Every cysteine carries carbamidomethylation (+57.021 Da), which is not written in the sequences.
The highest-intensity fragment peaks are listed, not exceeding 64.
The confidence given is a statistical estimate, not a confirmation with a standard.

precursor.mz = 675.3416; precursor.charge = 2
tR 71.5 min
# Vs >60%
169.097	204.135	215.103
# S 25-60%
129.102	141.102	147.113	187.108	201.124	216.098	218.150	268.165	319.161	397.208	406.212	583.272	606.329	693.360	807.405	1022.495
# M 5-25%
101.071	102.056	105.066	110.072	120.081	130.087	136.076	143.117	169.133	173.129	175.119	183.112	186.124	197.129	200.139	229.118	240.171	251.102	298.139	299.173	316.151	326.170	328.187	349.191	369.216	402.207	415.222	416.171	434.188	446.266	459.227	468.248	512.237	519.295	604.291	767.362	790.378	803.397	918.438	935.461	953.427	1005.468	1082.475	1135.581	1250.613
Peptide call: VDLSQNSSLGMAK [very strong, 99%]
Molecular formula: C55H96N16O21S; Theoretical neutral mass: 1348.6657 Da; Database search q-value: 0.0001; From protein: Fatty acid synthase (fasn-1, P91871); Location: 1862-1874; Protein's organism: Caenorhabditis elegans; Precursor neutral mass: 1348.669 Da; Residues the ladder does not order: none
Annotated peaks: [(101.07, "imm Q"), (129.10, "y_1-H2O"), (130.09, "y_1-NH3"), (147.11, "y_1"), (187.11, "a_2"), (200.14, "y_2-H2O"), (201.12, "y_2-NH3"), (215.10, "b_2"), (216.10, "internal-SQ"), (218.15, "y_2"), (229.12, "internal-DL"), (298.14, "internal-DLS-H2O"), (316.15, "internal-DLS"), (328.19, "b_3"), (349.19, "y_3"), (397.21, "b_4-H2O"), (406.21, "y_4"), (415.22, "b_4"), (459.23, "y_9-H2O²⁺"), (519.30, "y_5"), (606.33, "y_6"), (693.36, "y_7"), (790.38, "y_8-NH3"), (807.41, "y_8"), (918.44, "y_9-NH3"), (935.46, "y_9"), (1005.47, "y_10-NH3"), (1022.50, "y_10"), (1135.58, "y_11"), (1250.61, "y_12")]

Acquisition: The study covers Caenorhabditis elegans and Homo sapiens. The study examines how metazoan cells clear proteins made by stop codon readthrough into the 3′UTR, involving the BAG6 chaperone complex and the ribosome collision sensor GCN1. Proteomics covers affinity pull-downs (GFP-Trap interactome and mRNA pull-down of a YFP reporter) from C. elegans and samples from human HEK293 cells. The digesting enzyme was trypsin. Fragmentation by HCD; spectra measured on Q Exactive HF.